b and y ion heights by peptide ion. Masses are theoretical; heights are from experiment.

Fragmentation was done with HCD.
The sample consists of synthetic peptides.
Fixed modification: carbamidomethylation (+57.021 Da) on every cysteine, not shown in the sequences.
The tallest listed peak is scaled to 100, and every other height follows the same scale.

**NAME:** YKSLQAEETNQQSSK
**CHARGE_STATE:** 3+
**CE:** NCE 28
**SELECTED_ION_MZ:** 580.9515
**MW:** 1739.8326
| Product m/z | relative abundance | Ion |
| ---: | ---: | ---: |
| 1164.5531 | 4 | b10 |
| 1121.5070 | 13 | y10 |
| 1050.4698 | 25 | y9 |
| 949.4625 | 26 | b8 |
| 921.4272 | 82 | y8 |
| 820.4199 | 34 | b7 |
| 792.3846 | 98 | y7 |
| 789.3919 | 8 | y14 2+ |
| 754.3548 | 3 | b13 2+ |
| 710.8388 | 2 | b12 2+ |
| 691.3369 | 100 | y6 |
| 681.8284 | 2 | y12 2+ |
| 646.8095 | 8 | b11 2+ |
| 625.2864 | 4 | y11 2+ |
| 620.3402 | 35 | b5 |
| 582.7802 | 5 | b10 2+ |
| 577.2940 | 42 | y5 |
| 561.2571 | 15 | y10 2+ |
| 525.7587 | 10 | b9 2+ |
| 492.2816 | 10 | b4 |
| 475.2349 | 12 | b8 2+ |
| 461.2173 | 8 | y8 2+ |
| 449.2354 | 38 | y4 |
| 410.7136 | 17 | b7 2+ |
| 396.6960 | 22 | y7 2+ |
| 379.1976 | 8 | b3 |
| 346.1721 | 10 | y6 2+ |
| 321.1768 | 42 | y3 |
| 310.6738 | 11 | b5 2+ |
| 292.1656 | 35 | b2 |
| 289.1506 | 2 | y5 2+ |
| 234.1448 | 24 | y2 |
| 147.1128 | 12 | y1 |

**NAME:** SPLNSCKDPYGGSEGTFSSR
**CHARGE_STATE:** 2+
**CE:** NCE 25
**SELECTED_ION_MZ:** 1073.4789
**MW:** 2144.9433
| Product m/z | relative abundance | Ion |
| ---: | ---: | ---: |
| 1359.5812 | 33 | y13 |
| 1244.5542 | 100 | y12 |
| 981.4365 | 17 | y18 2+ |
| 924.8945 | 17 | y17 2+ |
| 902.4036 | 67 | b8 |

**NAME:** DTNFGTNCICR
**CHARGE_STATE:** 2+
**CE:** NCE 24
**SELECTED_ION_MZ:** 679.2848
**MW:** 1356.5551
| Product m/z | relative abundance | Ion |
| ---: | ---: | ---: |
| 1141.4877 | 10 | y9 |
| 1027.4448 | 37 | y8 |
| 880.3764 | 100 | y7 |
| 823.3549 | 24 | y6 |
| 722.3073 | 18 | y5 |
| 608.2643 | 16 | y4 |
| 571.2475 | 22 | y9 2+ |
| 514.2260 | 7 | y8 2+ |
| 478.1932 | 16 | b4 |
| 448.2337 | 7 | y3 |
| 335.1496 | 16 | y2 |
| 331.1248 | 29 | b3 |
| 217.0819 | 11 | b2 |
| 175.1190 | 10 | y1 |

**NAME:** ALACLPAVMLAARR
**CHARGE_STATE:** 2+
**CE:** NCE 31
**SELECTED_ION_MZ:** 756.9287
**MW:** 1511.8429
| Product m/z | relative abundance | Ion |
| ---: | ---: | ---: |
| 984.5771 | 100 | y9 |
| 664.8681 | 40 | y12 2+ |
| 629.3495 | 20 | y11 2+ |
| 549.3342 | 20 | y10 2+ |
| 529.2803 | 40 | b5 |
| 492.7922 | 80 | y9 2+ |
| 416.1962 | 60 | b4 |
| 256.1656 | 20 | b3 |
| 185.1284 | 60 | b2 |
| 175.1190 | 60 | y1 |

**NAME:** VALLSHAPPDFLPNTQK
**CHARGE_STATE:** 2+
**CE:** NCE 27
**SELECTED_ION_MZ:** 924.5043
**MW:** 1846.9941
| Product m/z | relative abundance | Ion |
| ---: | ---: | ---: |
| 1472.7897 | 2 | b14 |
| 1451.7278 | 7 | y13 |
| 1364.6957 | 7 | y12 |
| 1261.6940 | 21 | b12 |
| 1227.6368 | 23 | y11 |
| 1156.5997 | 100 | y10 |
| 1148.6099 | 5 | b11 |
| 1059.5470 | 5 | y9 |
| 1001.5414 | 6 | b10 |
| 962.4942 | 2 | y8 |
| 874.9702 | 2 | y16 2+ |
| 851.4516 | 2 | b16 2+ |
| 847.4672 | 8 | y7 |
| 839.4516 | 4 | y15 2+ |
| 789.4617 | 1 | b8 |
| 787.4223 | 1 | b15 2+ |
| 782.9095 | 6 | y14 2+ |
| 726.3675 | 8 | y13 2+ |
| 700.3988 | 4 | y6 |
| 692.4090 | 74 | b7 |
| 682.8515 | 6 | y12 2+ |
| 621.3719 | 17 | b6 |
| 587.3148 | 32 | y5 |
| 578.8035 | 4 | y10 2+ |
| 490.2620 | 2 | y4 |
| 484.3130 | 3 | b5 |
| 397.2809 | 2 | b4 |
| 376.2191 | 4 | y3 |
| 284.1969 | 9 | b3 |
| 275.1714 | 2 | y2 |
| 171.1128 | 2 | b2 |
| 147.1128 | 2 | y1 |

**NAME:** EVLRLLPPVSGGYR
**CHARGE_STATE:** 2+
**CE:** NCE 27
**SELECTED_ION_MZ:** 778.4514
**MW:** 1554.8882
| Product m/z | relative abundance | Ion |
| ---: | ---: | ---: |
| 1381.7838 | 11 | b13 |
| 1104.6776 | 8 | b10 |
| 1058.5994 | 26 | y10 |
| 1017.6455 | 14 | b9 |
| 945.5153 | 20 | y9 |
| 832.4312 | 100 | y8 |
| 735.3784 | 7 | y7 |
| 724.4716 | 50 | b6 |
| 713.9301 | 64 | y13 2+ |
| 611.3875 | 8 | b5 |
| 607.8538 | 8 | y11 2+ |
| 498.3035 | 22 | b4 |
| 452.2252 | 8 | y4 |
| 416.7192 | 8 | y8 2+ |
| 342.2024 | 5 | b3 |
| 229.1183 | 8 | b2 |
| 175.1190 | 23 | y1 |

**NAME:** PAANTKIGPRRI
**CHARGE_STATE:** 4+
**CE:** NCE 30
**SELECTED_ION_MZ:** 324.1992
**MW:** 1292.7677
| Product m/z | relative abundance | Ion |
| ---: | ---: | ---: |
| 711.4624 | 3 | y6 |
| 598.3784 | 5 | y5 |
| 563.3462 | 44 | y10 2+ |
| 527.8276 | 97 | y9 2+ |
| 470.8062 | 63 | y8 2+ |
| 420.2823 | 38 | y7 2+ |
| 399.5789 | 10 | y11 3+ |
| 375.8999 | 27 | y10 3+ |
| 356.2348 | 100 | y6 2+ |
| 354.1772 | 10 | b4 |
| 352.2209 | 12 | y9 3+ |
| 299.6928 | 100 | y5 2+ |
| 288.2030 | 5 | y2 |
| 240.1343 | 17 | b3 |
| 169.0972 | 23 | b2 |
| 132.1019 | 7 | y1 |

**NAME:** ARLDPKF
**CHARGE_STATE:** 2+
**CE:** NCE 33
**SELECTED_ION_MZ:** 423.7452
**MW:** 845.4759
| Product m/z | relative abundance | Ion |
| ---: | ---: | ---: |
| 681.4042 | 2 | b6 |
| 553.3093 | 8 | b5 |
| 456.2565 | 100 | b4 |
| 391.2340 | 11 | y3 |
| 341.2296 | 4 | b3 |
| 294.1812 | 12 | y2 |
| 277.1583 | 2 | b5 2+ |
| 228.1455 | 8 | b2 |
| 166.0863 | 5 | y1 |

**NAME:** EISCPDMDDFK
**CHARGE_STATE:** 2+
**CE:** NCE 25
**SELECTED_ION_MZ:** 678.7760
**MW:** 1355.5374
| Product m/z | relative abundance | Ion |
| ---: | ---: | ---: |
| 1114.4180 | 49 | y9 |
| 1027.3860 | 11 | y8 |
| 867.3553 | 100 | y7 |
| 770.3026 | 4 | y6 |
| 655.2756 | 7 | y5 |
| 614.2546 | 1 | y10 2+ |
| 557.7126 | 5 | y9 2+ |
| 524.2351 | 4 | y4 |
| 514.1966 | 12 | y8 2+ |
| 490.1966 | 2 | b4 |
| 434.1813 | 7 | y7 2+ |
| 409.2082 | 3 | y3 |
| 330.1660 | 3 | b3 |
| 294.1812 | 6 | y2 |
| 243.1339 | 11 | b2 |
| 147.1128 | 2 | y1 |

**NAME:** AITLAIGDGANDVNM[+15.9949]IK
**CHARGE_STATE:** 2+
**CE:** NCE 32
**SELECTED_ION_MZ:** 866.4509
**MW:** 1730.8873
| Product m/z | relative abundance | Ion |
| ---: | ---: | ---: |
| 1333.6416 | 31 | y13 |
| 1262.6045 | 40 | y12 |
| 1149.5205 | 98 | y11 |
| 1092.4990 | 25 | y10 |
| 977.4720 | 27 | y9 |
| 920.4506 | 9 | y8 |
| 849.4135 | 27 | y7 |
| 735.3705 | 13 | y6 |
| 620.3436 | 22 | y5 |
| 521.2752 | 35 | y4 |
| 470.2973 | 44 | b5 |
| 399.2602 | 45 | b4 |
| 286.1761 | 100 | b3 |
| 185.1284 | 45 | b2 |

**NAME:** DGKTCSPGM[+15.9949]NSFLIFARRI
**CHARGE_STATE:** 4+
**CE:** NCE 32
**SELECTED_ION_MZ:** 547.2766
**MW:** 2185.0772
| Product m/z | relative abundance | Ion |
| ---: | ---: | ---: |
| 950.3706 | 1 | b9 |
| 812.9351 | 3 | y14 2+ |
| 803.3352 | 12 | b8 |
| 769.4190 | 38 | y13 2+ |
| 720.8926 | 50 | y12 2+ |
| 692.3819 | 29 | y11 2+ |
| 691.0240 | 2 | y18 3+ |
| 672.0169 | 2 | y17 3+ |
| 662.4097 | 1 | y5 |
| 649.2610 | 42 | b6 |
| 618.8642 | 100 | y10 2+ |
| 576.2264 | 2 | b11 2+ |
| 562.2290 | 17 | b5 |
| 561.8428 | 45 | y9 2+ |
| 542.2925 | 5 | y14 3+ |
| 518.3267 | 43 | y8 2+ |
| 513.2818 | 93 | y13 3+ |
| 475.6890 | 2 | b9 2+ |
| 461.9237 | 3 | y11 3+ |
| 444.7925 | 15 | y7 2+ |
| 402.1983 | 7 | b4 |
| 388.2505 | 8 | y6 2+ |
| 373.6605 | 1 | b7 2+ |
| 331.7085 | 3 | y5 2+ |
| 325.1341 | 6 | b6 2+ |
| 301.1506 | 7 | b3 |
| 288.2030 | 3 | y2 |
| 281.6181 | 6 | b5 2+ |
| 173.0557 | 3 | b2 |
| 132.1019 | 3 | y1 |

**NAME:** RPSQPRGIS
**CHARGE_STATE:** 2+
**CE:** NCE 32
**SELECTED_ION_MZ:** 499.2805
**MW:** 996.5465
| Product m/z | relative abundance | Ion |
| ---: | ---: | ---: |
| 841.4526 | 100 | y8 |
| 744.3999 | 20 | y7 |
| 657.3679 | 8 | y6 |
| 566.3045 | 7 | b5 |
| 529.3093 | 15 | y5 |
| 469.2518 | 39 | b4 |
| 446.7592 | 40 | b8 2+ |
| 421.2299 | 21 | y8 2+ |
| 390.2172 | 25 | b7 2+ |
| 361.7065 | 38 | b6 2+ |
| 341.1932 | 3 | b3 |
| 283.6559 | 2 | b5 2+ |
| 254.1611 | 7 | b2 |
| 219.1339 | 4 | y2 |
| 106.0499 | 10 | y1 |

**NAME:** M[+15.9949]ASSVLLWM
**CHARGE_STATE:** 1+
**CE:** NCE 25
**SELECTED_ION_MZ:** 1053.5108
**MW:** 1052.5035
| Product m/z | relative abundance | Ion |
| ---: | ---: | ---: |
| 904.4597 | 11 | b8 |
| 718.3804 | 79 | b7 |
| 605.2963 | 100 | b6 |
| 492.2122 | 50 | b5 |
| 393.1439 | 11 | b4 |
| 336.1376 | 31 | y2 |
| 306.1118 | 33 | b3 |
| 219.0798 | 30 | b2 |